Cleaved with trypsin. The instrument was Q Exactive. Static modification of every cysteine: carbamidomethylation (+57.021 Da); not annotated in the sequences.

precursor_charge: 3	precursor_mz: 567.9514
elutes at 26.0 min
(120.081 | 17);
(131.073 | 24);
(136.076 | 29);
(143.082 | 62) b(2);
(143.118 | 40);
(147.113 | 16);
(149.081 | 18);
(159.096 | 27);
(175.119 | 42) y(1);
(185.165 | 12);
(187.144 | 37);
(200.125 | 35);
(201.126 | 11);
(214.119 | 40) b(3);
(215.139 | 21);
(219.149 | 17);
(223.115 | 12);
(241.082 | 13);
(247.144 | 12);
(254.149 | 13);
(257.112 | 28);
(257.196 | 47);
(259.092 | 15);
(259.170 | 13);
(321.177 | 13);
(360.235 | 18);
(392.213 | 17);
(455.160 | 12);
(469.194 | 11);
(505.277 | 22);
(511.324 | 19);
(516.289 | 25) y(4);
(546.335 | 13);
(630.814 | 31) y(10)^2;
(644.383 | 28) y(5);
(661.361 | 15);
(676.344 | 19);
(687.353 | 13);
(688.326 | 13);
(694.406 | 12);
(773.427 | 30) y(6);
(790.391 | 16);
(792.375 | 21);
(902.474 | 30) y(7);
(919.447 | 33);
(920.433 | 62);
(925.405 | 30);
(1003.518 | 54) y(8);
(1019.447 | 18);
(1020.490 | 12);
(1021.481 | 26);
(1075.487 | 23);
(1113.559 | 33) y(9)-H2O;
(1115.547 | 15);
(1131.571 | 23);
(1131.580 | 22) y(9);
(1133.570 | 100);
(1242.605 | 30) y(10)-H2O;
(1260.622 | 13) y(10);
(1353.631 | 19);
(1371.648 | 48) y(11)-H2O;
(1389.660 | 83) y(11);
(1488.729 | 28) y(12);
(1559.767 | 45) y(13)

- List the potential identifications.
  AAAVEEQTEEKNVQR, 0.99

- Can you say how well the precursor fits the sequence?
  The error is -0.3 ppm, given a calculated m/z of 567.9516.

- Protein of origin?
  Large ribosomal subunit protein uL5c (PHYPA_002810, A0A2K1L1W3, Physcomitrium patens), residues 58 to 72.

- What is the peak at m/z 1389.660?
  The ion at m/z 1389.660 is y(11), corresponding to the last 11 residues (EEQTEEKNVQR), charge 1+.

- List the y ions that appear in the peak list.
  y1, y4, y5, y6, y7, y8, y9, y10, y11, y12 and y13.